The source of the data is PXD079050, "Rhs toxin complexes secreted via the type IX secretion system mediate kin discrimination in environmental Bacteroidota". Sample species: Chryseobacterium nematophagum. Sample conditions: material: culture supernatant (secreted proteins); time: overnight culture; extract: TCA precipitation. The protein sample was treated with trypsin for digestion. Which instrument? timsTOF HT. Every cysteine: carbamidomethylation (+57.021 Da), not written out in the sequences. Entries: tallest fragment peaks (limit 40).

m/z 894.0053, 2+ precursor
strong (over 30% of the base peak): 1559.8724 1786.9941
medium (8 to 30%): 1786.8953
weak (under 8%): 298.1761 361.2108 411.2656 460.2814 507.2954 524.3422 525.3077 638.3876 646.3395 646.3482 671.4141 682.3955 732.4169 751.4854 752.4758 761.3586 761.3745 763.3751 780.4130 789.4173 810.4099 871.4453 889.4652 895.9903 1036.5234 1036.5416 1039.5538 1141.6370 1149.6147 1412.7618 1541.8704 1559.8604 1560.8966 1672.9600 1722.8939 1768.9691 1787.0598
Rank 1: NIPTVLIFKN(deam)GEVVDK
Confidence in the match: confident, 99%
Modifications: deamidation on N10; Monoisotopic mass: 1785.9877 Da; Share of listed intensity explained: 79%; Cleavages seen: 10 of 15; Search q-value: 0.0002; Stretches of unproven order: P3-V5, G11-E12, V14-K16
Identified fragments: 298.18: internal PTV, 361.21: y3, 460.28: y4, 507.30: b5-H2O, 524.34: internal PTVLI, 525.31: b5, 638.39: b6, 646.34: y6, 671.41: internal PTVLIF, 751.49: b7, 761.37: y7, 871.45: y8-H2O, 889.47: y8, 1036.52: y9, 1149.61: y10, 1541.87: y14-H2O, 1559.87: y14, 1672.96: y15, 1786.99: precursor